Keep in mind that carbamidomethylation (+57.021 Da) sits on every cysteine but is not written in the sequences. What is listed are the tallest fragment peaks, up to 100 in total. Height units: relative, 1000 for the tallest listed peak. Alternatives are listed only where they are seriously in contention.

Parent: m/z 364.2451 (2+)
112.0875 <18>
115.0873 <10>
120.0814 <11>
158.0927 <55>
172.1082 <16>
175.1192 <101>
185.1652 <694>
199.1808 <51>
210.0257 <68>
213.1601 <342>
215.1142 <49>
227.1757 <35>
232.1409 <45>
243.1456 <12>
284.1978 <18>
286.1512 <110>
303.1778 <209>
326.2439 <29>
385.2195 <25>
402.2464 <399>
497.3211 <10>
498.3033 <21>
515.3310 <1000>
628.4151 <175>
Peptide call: VLLVAGR
Match confidence: near certain, 99%
Modified residues: none
Calculated monoisotopic mass: 726.4752 Da
Explained intensity: 96%
Backbone bonds with an ion: 6 of 6
Ions assigned: 175.1192 is y1, 232.1409 is y2, 303.1778 is y3, 402.2464 is y4, 515.3310 is y5, 628.4151 is y6, 213.1601 is b2, 326.2439 is b3, 158.0927 is y1-17, 215.1142 is y2-17, 286.1512 is y3-17, 385.2195 is y4-17, 498.3033 is y5-17, 185.1652 is a2, 199.1808 is internal-LL-28, 227.1757 is internal-LL, 284.1978 is internal-LVA, 112.0875 is imm R-17

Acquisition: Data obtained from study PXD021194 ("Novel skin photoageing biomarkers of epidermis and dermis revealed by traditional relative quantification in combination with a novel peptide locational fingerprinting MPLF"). The sample was obtained from Homo sapiens. Peptides were generated by digestion with trypsin. The instrument used was Q Exactive.